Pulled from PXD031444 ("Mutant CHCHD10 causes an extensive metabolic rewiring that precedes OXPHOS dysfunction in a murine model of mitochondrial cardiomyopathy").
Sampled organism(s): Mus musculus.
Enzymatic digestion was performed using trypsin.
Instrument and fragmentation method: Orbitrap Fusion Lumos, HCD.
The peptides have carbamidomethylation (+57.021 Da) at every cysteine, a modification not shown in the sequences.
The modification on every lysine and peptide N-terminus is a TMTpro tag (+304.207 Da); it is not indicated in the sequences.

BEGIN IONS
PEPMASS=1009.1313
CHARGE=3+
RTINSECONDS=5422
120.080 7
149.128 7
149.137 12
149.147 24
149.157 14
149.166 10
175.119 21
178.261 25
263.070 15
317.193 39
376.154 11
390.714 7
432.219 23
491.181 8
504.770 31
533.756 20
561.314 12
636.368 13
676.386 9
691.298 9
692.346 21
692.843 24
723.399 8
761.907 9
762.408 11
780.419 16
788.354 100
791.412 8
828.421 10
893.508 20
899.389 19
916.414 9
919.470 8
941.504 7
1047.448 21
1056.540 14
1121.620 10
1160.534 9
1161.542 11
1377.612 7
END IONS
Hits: {"MFTSGIDLM[Oxidation]DM[Oxidation]ASELMQPSGDDAAR": 0.90}
Error: +7.0 ppm; Bonds covered: 11 of 24; Protein's organism: Mus musculus; Residues whose order the peaks leave open: M1-G5, L8-E14, S19-D21
Peaks accounted for:
ion	m/z
y(1)	175.119
y(3)	317.193
y(4)	432.219
y(7)	691.298
y(8)	788.354
y(9)	916.414
y(10)	1047.448
y(11)	1160.534
b(5)	828.421
b(6)	941.504
b(7)	1056.540
y(9)-NH3	899.389
internal M[Oxidation]D	263.070
internal DLM[Oxidation]	376.154
internal DLM[Oxidation]D	491.181
imm(F)	120.080
y(11) iso1	1161.542